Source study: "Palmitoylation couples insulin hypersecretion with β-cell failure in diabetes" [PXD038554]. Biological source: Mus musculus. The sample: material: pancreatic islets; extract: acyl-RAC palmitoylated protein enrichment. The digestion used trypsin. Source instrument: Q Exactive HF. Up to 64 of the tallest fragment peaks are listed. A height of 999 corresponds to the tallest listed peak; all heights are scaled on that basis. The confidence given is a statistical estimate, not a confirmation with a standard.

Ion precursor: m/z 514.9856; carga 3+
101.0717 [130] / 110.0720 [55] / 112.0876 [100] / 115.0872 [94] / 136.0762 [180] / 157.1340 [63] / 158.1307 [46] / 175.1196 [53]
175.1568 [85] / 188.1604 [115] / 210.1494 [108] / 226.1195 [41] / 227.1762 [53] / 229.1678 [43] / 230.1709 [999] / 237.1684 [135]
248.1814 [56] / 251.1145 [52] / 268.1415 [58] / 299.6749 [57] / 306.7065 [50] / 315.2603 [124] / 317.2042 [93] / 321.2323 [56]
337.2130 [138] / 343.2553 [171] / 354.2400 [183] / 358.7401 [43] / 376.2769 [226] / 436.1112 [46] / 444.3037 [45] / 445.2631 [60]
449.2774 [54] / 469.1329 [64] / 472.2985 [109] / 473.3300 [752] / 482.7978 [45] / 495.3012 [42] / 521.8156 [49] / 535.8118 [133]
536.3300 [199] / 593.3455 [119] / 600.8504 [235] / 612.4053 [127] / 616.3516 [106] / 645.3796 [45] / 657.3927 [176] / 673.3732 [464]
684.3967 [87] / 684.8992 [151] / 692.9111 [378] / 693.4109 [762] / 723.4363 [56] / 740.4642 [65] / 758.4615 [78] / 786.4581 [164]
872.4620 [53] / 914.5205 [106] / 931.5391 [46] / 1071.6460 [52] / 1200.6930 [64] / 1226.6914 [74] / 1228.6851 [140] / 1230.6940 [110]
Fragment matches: 230.1709 -> intact tag; 473.3300 -> y2; 673.3732 -> b5; 600.8504 -> y9++; 376.2769 -> y1; 536.3300 -> y8++; 343.2553 -> b1; 786.4581 -> b6; 237.1684 -> y2++; 535.8118 -> b8++; 101.0717 -> Imm-Q; 612.4053 -> y3-NH3; 315.2603 -> a1; 472.2985 -> b2; 616.3516 -> b4; 914.5205 -> b7; 112.0876 -> Imm-R-NH3; 758.4615 -> a6; 740.4642 -> y4-NH3; 1200.6930 -> y9; 1071.6460 -> y8; 306.7065 -> y3-NH3++; 444.3037 -> a2; 645.3796 -> a5
ID: (tmt)-LEGSGLQRPK(tmt)
Estimated confidence: 0.99
PTMs: a TMT 6/10/11-plex tag on the N-terminus and a TMT 6/10/11-plex tag on K10
Formula: C62[13C]8H121N17[15N]2O19
Precursor mass error: +3.5 ppm
Intensity explained: 53%
Cleavages seen: 8 of 9
Protein: Protein-glutamine gamma-glutamyltransferase K (Tgm1, Q9JLF6)
Protein positions: 727-736
Measured neutral mass: 1541.935 Da